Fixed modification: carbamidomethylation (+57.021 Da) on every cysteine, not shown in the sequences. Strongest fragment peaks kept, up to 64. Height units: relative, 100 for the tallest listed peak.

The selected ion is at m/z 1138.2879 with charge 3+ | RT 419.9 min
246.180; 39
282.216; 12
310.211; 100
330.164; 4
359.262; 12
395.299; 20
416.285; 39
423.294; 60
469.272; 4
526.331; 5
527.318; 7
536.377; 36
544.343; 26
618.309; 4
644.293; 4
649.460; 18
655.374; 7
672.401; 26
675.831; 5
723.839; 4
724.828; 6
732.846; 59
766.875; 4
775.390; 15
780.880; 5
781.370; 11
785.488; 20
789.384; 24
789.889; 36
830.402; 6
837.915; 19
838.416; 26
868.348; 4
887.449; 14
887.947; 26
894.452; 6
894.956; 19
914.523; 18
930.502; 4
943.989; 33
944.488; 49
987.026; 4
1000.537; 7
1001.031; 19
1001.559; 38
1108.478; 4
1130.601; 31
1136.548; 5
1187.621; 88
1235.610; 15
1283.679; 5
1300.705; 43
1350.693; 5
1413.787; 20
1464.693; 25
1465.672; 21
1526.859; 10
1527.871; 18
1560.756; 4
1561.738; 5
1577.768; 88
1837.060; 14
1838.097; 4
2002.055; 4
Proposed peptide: LLNQLQHCEVNDIPLVIIIGESELQQGIVK
Probability correct: 0.99
Modifications: only the fixed ones
Chemical formula: C151H254N40O47S
Explained intensity: 82%
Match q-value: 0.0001
Protein: histidine--tRNA ligase (TRIADDRAFT_58286, B3S1G9)
Order not shown by the fragments: L1-Q4, L5-H7, C8-E9, N11-D12, V29-K30
Marked peaks:
246.180; 39 y(2)
282.216; 12 ?
310.211; 100 PLV internal
330.164; 4 SEL internal
359.262; 12 y(3)
395.299; 20 ?
416.285; 39 y(4)
423.294; 60 IPLV internal
469.272; 4 b(4)
526.331; 5 ?
527.318; 7 y(5)-NH3
536.377; 36 PLVII internal
544.343; 26 y(5)
618.309; 4 b(10)++
644.293; 4 ?
649.460; 18 PLVIII internal
655.374; 7 y(6)-NH3
672.401; 26 y(6)
675.831; 5 ?
723.839; 4 b(12)-H2O++
724.828; 6 ?
732.846; 59 b(12)++
766.875; 4 ?
775.390; 15 ?
780.880; 5 b(13)-NH3++
781.370; 11 ?
785.488; 20 y(7)
789.384; 24 b(13)++
789.889; 36 b(13)++ isotope
830.402; 6 ?
837.915; 19 b(14)++
838.416; 26 b(14)++ isotope
868.348; 4 ?
887.449; 14 ?
887.947; 26 ?
894.452; 6 b(15)++
894.956; 19 ?
914.523; 18 y(8)
930.502; 4 ?
943.989; 33 b(16)++
944.488; 49 b(16)++ isotope
987.026; 4 ?
1000.537; 7 b(17)++
1001.031; 19 ?
1001.559; 38 y(9)
1108.478; 4 ?
1130.601; 31 y(10)
1136.548; 5 b(9)
1187.621; 88 y(11)
1235.610; 15 b(10)
1283.679; 5 y(23)++
1300.705; 43 y(12)
1350.693; 5 ?
1413.787; 20 y(13)
1464.693; 25 b(12)
1465.672; 21 ?
1526.859; 10 y(14)
1527.871; 18 y(14) isotope
1560.756; 4 ?
1561.738; 5 ?
1577.768; 88 b(13)
1837.060; 14 ?
1838.097; 4 ?
2002.055; 4 ?

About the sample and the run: Sample source (organism): Trichoplax sp. H2. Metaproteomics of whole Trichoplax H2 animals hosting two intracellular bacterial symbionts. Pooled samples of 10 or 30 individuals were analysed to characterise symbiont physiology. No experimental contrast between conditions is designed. Recorded for this sample: material: whole animals. Peptides were generated by digestion with trypsin. Instrument: Q Exactive; fragmentation: HCD.